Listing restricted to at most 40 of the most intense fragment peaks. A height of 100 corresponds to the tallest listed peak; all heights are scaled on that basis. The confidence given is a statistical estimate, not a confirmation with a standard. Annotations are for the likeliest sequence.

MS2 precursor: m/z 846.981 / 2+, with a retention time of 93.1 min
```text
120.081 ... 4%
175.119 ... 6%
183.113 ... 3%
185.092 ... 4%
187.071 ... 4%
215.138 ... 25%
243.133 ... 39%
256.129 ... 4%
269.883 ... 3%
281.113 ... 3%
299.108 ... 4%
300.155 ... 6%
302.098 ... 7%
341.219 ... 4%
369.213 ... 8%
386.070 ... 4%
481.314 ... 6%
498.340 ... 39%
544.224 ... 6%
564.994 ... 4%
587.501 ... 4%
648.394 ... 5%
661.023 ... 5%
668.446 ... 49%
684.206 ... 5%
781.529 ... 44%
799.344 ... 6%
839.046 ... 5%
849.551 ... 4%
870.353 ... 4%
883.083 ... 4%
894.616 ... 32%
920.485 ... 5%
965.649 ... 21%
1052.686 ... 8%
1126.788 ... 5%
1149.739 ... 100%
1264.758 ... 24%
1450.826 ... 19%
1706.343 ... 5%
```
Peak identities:
175.119,y1
498.340,y4
668.446,y6
781.529,y7
894.616,y8
965.649,y9
1052.686,y10
1149.739,y11
1264.758,y12
1450.826,y14
243.133,b2
300.155,b3
544.224,b5
799.344,b8
481.314,y4-NH3
215.138,a2
185.092,PS internal
187.071,EG internal
256.129,PSA internal
302.098,GED internal
369.213,PSAL internal
What it could be:
1) LEGEDPSALIGLPLIR (prob. 99%)
PTMs: none
Elemental formula: C76H129N19O24
Explained intensity: 85%
Cleavages seen: 11 of 15
Protein match: 7-methyl-GTP pyrophosphatase (THSYN_09585, A0A2K8U6F3)
Protein's organism: Candidatus Thiodictyon
Residues whose order the peaks leave open: L1-E2, G11-L12, P13-I15

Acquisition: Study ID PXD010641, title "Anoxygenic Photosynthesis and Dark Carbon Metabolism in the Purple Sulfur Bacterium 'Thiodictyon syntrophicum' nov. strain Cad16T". Sampled organism(s): Candidatus Thiodictyon syntrophicum str. Cad16. Purple sulfur bacterium str. Cad16T cultures were incubated in dialysis bags in the Lake Cadagno chemocline for three months. Samples were taken during day (light) and night (dark) to compare the proteome by label-free quantitative proteomics. Experimental condition: strain: Cad16T; genome: GCA_002813775.1; material: cells from in situ dialysis bag culture; medium: autotrophic Pfennig's medium II; setting: Lake Cadagno chemocline, in situ. Proteolysis was carried out with trypsin. For these measurements the instrument was Q Exactive and fragmentation was done by HCD.